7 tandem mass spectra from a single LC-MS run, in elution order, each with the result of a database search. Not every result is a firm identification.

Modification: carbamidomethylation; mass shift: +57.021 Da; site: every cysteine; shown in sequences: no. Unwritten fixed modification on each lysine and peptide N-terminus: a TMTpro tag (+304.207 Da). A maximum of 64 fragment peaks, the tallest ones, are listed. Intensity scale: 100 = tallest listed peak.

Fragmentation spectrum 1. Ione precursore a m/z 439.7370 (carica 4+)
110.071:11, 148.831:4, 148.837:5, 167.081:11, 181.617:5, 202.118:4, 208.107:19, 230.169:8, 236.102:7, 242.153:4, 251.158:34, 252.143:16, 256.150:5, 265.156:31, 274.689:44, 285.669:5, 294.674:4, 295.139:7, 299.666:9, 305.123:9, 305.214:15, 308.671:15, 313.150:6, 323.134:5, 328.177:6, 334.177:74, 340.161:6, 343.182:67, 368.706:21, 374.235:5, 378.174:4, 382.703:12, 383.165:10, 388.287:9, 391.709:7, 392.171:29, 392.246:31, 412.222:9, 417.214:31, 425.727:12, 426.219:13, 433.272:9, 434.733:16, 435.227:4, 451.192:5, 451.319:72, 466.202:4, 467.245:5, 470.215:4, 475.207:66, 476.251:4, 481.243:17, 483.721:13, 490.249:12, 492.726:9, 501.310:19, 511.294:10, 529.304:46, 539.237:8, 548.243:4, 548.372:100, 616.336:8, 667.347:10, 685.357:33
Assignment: SHSS[Phospho]PSQIPK (98%)
Identified fragments:
110.07 → imm. H
256.15 → b2-H2O^2
265.16 → b2^2
274.69 → y2^2
295.14 → internal PSQ-H2O
299.67 → b3-H2O^2
305.21 → intact tag
308.67 → b3^2
313.15 → internal PSQ
343.18 → b4-H3PO4^2
383.17 → b4-H2O^2
391.71 → b5-H3PO4^2
392.17 → b4^2
392.25 → b1
451.32 → y1
475.21 → b6-H2O^2
501.31 → a2
511.29 → b2-H2O
529.30 → b2
539.24 → b7-H2O^2
548.24 → b7^2
548.37 → y2
616.34 → b3
685.36 → b4-H3PO4

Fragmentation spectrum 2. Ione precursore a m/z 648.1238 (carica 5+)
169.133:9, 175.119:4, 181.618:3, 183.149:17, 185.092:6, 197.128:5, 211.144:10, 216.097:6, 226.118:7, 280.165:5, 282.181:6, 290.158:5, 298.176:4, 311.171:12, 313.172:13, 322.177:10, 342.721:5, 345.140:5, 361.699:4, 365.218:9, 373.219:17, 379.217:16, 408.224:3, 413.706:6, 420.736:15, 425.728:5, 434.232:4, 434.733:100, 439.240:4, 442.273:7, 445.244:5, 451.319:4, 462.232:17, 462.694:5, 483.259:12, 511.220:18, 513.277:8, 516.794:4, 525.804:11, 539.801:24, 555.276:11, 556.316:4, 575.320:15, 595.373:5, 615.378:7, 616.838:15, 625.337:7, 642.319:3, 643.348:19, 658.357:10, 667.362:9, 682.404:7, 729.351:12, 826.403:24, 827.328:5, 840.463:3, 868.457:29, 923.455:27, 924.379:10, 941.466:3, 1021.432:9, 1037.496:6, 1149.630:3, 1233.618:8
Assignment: HGGSPQPLATTPLSQEPVNPPSEAS[Phospho]PTR (98%)
Identified fragments:
169.13 → internal PV-CO
175.12 → y1
183.15 → internal PL-CO
185.09 → internal SP
197.13 → internal PV
211.14 → internal PL
216.10 → internal SQ
226.12 → internal PQ
280.17 → internal PLS-H2O
282.18 → internal PLA
298.18 → internal PLS
311.17 → internal PVN
313.17 → b4-H2O^2
322.18 → b4^2
345.14 → internal SQE
361.70 → b5-H2O^2
373.22 → y3
408.22 → internal PVNP
413.71 → y8-H3PO4^2
425.73 → b6-H2O^2
434.73 → b6^2
442.27 → b1
462.23 → y9-H3PO4^2
462.69 → y8^2
483.26 → b7^2
511.22 → y9^2
513.28 → y5-H3PO4
539.80 → b8^2
555.28 → internal PLSQE
556.32 → b3
575.32 → b9^2
616.84 → b10-H2O^2
625.34 → b4-H2O
642.32 → y6-H3PO4
643.35 → b4
667.36 → b11-H2O^2
729.35 → y7-H3PO4
826.40 → y8-H3PO4
827.33 → y7
840.46 → a6
868.46 → b6
923.46 → y9-H3PO4
924.38 → y8
1021.43 → y9
1037.50 → y10-H3PO4
1149.63 → b9
1233.62 → y12-H3PO4

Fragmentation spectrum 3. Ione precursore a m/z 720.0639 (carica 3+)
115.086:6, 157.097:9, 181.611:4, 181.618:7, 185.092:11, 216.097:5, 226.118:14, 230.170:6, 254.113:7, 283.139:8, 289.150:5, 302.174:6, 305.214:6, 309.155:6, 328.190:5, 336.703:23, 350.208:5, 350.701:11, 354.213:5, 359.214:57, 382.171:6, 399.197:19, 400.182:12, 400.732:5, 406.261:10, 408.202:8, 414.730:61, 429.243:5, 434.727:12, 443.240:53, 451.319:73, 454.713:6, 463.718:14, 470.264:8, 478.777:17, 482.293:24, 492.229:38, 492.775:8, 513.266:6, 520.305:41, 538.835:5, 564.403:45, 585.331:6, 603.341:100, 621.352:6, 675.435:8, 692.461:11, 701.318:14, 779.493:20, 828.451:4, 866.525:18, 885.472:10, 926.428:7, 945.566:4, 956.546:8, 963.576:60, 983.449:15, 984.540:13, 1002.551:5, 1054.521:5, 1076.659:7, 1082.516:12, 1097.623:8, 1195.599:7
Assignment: TNT[Phospho]PQGVLPSSQLK (99%)
Identified fragments:
157.10 → internal GV
185.09 → internal PS
216.10 → internal SQ
226.12 → internal PQ
283.14 → internal PQG
305.21 → intact tag
400.18 → internal PSSQ
406.26 → b1
451.32 → y1
482.29 → y6^2
513.27 → internal PSSQL
520.31 → b2
538.84 → y7^2
564.40 → y2
603.34 → b3-H3PO4
675.44 → y3-NH3
692.46 → y3
701.32 → b3
779.49 → y4
828.45 → b5-H3PO4
866.53 → y5
885.47 → b6-H3PO4
926.43 → b5
945.57 → y6-H2O
963.58 → y6
983.45 → b6
984.54 → b7-H3PO4
1054.52 → a7
1076.66 → y7
1082.52 → b7
1097.62 → b8-H3PO4
1195.60 → b8

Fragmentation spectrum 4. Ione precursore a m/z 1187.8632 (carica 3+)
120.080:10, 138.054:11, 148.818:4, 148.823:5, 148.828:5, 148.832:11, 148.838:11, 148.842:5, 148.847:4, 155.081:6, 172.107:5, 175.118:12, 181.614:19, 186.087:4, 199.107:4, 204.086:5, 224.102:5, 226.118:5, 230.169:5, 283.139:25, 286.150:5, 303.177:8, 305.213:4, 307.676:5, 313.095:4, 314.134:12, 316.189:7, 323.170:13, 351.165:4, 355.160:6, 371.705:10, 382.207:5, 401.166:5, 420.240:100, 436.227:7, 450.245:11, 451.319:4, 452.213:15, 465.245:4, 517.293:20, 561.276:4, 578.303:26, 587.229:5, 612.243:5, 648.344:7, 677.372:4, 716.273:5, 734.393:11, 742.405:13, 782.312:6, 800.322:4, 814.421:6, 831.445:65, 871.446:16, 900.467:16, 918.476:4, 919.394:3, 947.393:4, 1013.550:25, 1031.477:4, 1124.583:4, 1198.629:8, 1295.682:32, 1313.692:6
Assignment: DPPQECSTFSPTDSGEEPGQLS[Phospho]PGVQFQR (98%)
Identified fragments:
120.08 → imm. F
155.08 → internal PG
175.12 → y1
186.09 → internal GQ
199.11 → internal PT
226.12 → internal PQ
283.14 → internal PGQ
286.15 → y2-NH3
303.18 → y2
305.21 → intact tag
314.13 → internal PTD
323.17 → internal PPQ
355.16 → internal PQE
382.21 → internal PGVQ
401.17 → internal SPTD
420.24 → b1
450.25 → y3
452.21 → internal PPQE
517.29 → b2
561.28 → y4-NH3
578.30 → y4
587.23 → internal PTDSGE
612.24 → internal PPQEC
648.34 → y12-H3PO4^2
677.37 → y5
734.39 → y6
742.41 → b4
814.42 → y7-NH3
831.45 → y7
871.45 → b5
900.47 → y8-H3PO4
1013.55 → y9-H3PO4
1031.48 → b6
1198.63 → y11-H3PO4
1295.68 → y12-H3PO4

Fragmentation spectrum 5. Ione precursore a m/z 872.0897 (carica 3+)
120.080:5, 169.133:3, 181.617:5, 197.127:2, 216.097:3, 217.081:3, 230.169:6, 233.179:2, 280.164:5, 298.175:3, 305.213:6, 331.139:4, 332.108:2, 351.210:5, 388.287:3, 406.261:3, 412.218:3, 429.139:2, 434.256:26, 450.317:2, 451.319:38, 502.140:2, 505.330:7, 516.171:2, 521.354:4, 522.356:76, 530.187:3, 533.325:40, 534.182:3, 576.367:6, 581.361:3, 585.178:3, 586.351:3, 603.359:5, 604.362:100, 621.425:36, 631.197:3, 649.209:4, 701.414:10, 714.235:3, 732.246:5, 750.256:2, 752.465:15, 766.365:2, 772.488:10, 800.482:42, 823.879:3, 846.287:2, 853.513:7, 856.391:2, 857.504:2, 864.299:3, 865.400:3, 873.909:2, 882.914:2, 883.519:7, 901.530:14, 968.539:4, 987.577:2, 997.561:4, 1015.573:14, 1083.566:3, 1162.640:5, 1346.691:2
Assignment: EVAPVTNFS[Phospho]DSDDTMVAK (70%); else EVAPVTNFSDS[Phospho]DDTMVAK (30%)
Identified fragments under the best match:
120.08 → imm. F
169.13 → internal PV-CO
197.13 → internal PV
216.10 → internal TN
217.08 → internal DT
280.16 → internal PVT-H2O
298.18 → internal PVT
305.21 → intact tag
332.11 → internal DDT
406.26 → a1
412.22 → internal PVTN
434.26 → b1
451.32 → y1
505.33 → a2
522.36 → y2
533.33 → b2
576.37 → a3
586.35 → b3-H2O
604.36 → b3
621.43 → y3
701.41 → b4
752.47 → y4
772.49 → a5
800.48 → b5
853.51 → y5
883.52 → b6-H2O
901.53 → b6
968.54 → y6
987.58 → a7
997.56 → b7-H2O
1015.57 → b7
1083.57 → y7
1162.64 → b8
1346.69 → b10-H3PO4

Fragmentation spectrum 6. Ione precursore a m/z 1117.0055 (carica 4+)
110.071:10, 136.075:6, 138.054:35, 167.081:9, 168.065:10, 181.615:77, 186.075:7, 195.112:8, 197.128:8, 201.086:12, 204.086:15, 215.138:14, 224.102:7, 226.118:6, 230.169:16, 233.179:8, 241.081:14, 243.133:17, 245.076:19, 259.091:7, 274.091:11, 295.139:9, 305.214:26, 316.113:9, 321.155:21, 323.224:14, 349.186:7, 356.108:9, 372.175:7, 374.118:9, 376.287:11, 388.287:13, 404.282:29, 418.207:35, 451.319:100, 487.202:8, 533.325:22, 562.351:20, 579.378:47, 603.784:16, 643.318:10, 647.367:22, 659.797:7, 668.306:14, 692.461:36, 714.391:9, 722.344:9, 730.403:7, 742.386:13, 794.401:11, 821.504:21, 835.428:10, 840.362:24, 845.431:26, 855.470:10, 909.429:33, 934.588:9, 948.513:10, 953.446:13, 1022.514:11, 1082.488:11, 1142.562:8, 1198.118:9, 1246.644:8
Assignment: VENM[Oxidation]DIS[Phospho]DEEEGGAPPPGS[Phospho]PQVLEEDEAELELQK (90%)
Identified fragments:
226.12 → internal GAP
305.21 → intact tag
316.11 → internal EEG
349.19 → internal PPPG
356.11 → internal DEE-H2O
372.18 → internal LEE
374.12 → internal DEE
376.29 → a1
404.28 → b1
451.32 → y1
487.20 → internal LEED
533.33 → b2
562.35 → y2-NH3
579.38 → y2
647.37 → b3
692.46 → y3
730.40 → b4-CH4SO
794.40 → b4
821.50 → y4
845.43 → b5-CH4SO
909.43 → b5
934.59 → y5
1022.51 → b6

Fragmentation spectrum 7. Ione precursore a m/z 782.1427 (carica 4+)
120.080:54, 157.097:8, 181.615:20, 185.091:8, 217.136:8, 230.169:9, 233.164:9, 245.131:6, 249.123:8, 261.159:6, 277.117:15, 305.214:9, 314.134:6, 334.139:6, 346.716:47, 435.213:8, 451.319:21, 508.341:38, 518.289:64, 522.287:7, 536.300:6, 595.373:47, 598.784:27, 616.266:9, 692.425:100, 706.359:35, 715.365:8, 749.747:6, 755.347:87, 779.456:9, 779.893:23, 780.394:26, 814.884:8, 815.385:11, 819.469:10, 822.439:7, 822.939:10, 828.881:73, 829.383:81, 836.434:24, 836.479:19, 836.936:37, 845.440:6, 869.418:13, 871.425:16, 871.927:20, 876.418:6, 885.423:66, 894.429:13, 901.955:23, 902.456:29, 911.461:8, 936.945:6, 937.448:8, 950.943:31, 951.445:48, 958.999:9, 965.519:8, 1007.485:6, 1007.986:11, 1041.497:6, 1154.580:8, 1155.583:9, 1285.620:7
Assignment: SGS[Phospho]PRPTEPTDFLMLFEGSPSGK (90%); else S[Phospho]GSPRPTEPTDFLMLFEGSPSGK (10%)
Identified fragments under the best match:
120.08 → imm. F
157.10 → internal SP-CO
185.09 → internal SP
217.14 → internal LM-CO
233.16 → internal FL-CO
245.13 → internal LM
249.12 → internal FE-CO
261.16 → internal FL
277.12 → internal FE
305.21 → intact tag
314.13 → internal PTD
334.14 → internal FEG
346.72 → y4^2
435.21 → b5^2
451.32 → y1
508.34 → y2
518.29 → b3-H3PO4
595.37 → y3
598.78 → b8^2
616.27 → b3
692.43 → y4
706.36 → b11-H3PO4^2
755.35 → b11^2
779.46 → y5
779.89 → b12-H3PO4^2
780.39 → b12-H3PO4^2 isotope
828.88 → b12^2
829.38 → b12^2 isotope
836.43 → b13-H3PO4^2
836.48 → y6
836.94 → b13-H3PO4^2 isotope
869.42 → b5
876.42 → b13-H2O^2
885.42 → b13^2
901.96 → b14-H3PO4^2
902.46 → b14-H3PO4^2 isotope
950.94 → b14^2
951.45 → b14^2 isotope
965.52 → y7
1007.49 → b15^2
1007.99 → b15^2 isotope

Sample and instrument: Material from Homo sapiens was analysed. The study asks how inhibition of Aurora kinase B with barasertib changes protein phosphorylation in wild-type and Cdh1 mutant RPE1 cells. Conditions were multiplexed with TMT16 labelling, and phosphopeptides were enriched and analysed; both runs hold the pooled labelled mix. Conditions of this sample: strain: RPE1; material: cells; tmt mix: wild type and Cdh1 mutant, barasertib and untreated. Proteolysis: trypsin. Measured on Orbitrap Eclipse (HCD).